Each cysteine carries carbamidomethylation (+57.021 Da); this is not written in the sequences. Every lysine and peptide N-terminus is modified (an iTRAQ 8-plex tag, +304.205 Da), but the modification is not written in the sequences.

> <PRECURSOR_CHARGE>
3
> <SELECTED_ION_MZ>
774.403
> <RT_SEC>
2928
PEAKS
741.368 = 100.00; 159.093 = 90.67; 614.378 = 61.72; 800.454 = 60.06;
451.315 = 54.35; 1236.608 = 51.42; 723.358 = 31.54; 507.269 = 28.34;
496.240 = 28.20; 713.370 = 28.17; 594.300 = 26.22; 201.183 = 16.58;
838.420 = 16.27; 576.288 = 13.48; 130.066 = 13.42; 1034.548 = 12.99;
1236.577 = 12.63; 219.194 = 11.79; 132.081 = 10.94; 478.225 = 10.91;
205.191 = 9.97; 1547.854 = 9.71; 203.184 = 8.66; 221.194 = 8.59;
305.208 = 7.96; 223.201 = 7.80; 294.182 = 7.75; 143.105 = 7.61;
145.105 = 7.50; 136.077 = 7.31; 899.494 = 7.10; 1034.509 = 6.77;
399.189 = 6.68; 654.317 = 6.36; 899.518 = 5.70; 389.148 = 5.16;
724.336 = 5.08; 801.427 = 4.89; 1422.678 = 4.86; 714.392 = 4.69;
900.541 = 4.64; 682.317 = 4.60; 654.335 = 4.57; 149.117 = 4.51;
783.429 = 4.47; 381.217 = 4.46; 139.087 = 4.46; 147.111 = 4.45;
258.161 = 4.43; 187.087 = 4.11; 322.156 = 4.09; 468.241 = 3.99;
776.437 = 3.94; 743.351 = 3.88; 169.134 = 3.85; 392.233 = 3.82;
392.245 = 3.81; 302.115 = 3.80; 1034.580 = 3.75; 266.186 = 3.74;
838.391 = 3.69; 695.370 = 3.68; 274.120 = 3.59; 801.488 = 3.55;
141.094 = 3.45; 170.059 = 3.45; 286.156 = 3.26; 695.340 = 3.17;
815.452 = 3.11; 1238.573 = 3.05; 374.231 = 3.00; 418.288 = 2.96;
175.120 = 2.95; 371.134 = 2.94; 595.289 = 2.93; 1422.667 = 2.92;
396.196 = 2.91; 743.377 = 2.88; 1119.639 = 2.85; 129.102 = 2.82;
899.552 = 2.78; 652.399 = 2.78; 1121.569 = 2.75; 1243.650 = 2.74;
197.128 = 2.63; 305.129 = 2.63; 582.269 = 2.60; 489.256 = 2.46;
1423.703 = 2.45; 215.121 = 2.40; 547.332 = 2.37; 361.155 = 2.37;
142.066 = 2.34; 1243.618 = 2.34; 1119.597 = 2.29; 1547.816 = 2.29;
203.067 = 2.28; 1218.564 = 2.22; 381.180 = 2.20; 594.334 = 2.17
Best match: SDSFPPVSDWVWYK
Probability: 0.99
Matched intensity: 66%; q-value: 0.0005; Precursor neutral mass: 2320.187 Da
Peak identities: 451.315: y1 +K, 614.378: y2 +Y, 800.454: y3 +W, 899.518: y4 +V, 392.245: b1 +S, 507.269: b2 +D, 594.300: b3 +S, 741.368: b4 +F, 838.420: b5 +P, 1034.548: b7 +PV, 1121.569: b8 +S, 1236.608: b9 +D, 1422.678: b10 +W, 783.429: y3-NH3, 489.256: b2-H2O, 576.288: b3-H2O, 723.358: b4-H2O, 713.370: a4, 169.134: int. PV-CO, 197.128: int. PV, 203.067: int. DS, 286.156: int. WV, 294.182: int. PPV, 496.240: int. PPVSD, 682.317: int. PPVSDW, 136.077: imm(Y), 159.093: imm(W), 305.208: whole tag

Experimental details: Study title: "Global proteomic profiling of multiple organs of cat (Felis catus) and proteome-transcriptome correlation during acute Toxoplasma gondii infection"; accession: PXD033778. Derived from Felis catus. Protein digestion was performed with trypsin. The experiment used TripleTOF 5600 as its mass spectrometer.